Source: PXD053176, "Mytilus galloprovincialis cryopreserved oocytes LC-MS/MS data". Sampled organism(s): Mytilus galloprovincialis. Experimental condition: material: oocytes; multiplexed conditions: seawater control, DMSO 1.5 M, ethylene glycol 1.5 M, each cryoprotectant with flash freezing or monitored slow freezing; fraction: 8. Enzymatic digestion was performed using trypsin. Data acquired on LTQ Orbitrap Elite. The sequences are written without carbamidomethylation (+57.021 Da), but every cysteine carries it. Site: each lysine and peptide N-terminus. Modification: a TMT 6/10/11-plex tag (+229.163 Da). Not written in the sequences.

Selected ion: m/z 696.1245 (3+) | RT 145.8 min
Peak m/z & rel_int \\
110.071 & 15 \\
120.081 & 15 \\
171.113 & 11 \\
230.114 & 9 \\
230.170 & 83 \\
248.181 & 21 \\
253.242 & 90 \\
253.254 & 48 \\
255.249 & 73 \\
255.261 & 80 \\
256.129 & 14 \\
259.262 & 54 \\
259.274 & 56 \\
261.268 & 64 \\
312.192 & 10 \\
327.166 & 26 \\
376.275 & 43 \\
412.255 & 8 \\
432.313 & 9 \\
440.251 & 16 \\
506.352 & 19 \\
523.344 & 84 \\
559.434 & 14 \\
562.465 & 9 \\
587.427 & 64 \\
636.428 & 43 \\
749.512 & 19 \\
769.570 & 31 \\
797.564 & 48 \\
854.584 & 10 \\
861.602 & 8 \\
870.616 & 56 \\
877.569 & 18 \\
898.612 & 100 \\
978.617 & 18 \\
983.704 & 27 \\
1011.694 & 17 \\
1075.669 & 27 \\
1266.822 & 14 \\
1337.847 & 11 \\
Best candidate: KPLTIPTGALIFK
Probability correct: 99%
Calculated monoisotopic mass: 2085.3534 Da
Mass error: -0.8 ppm
Explained intensity: 60%
Cleavages seen: 11 of 12
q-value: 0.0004
Protein: Enoyl-[acyl-carrier-protein] reductase, mitochondrial (MGAL_10B024490, A0A8B6ETE7)
Position in protein: 287-299
Species: Mytilus galloprovincialis
Peak identities:
imm F	120.08
TGA internal	230.11
cleaved tag	230.17
PTG internal	256.13
PLT internal	312.19
PTGA internal	327.17
y1	376.28
PTGAL internal	440.25
b5 2+	506.35
y2	523.34
a1	559.43
b1	587.43
y3	636.43
y4	749.51
a3	769.57
b3	797.56
a4	870.62
y6	877.57
b4	898.61
y7	978.62
a5	983.70
b5	1011.69
y8	1075.67
b8	1266.82
b9	1337.85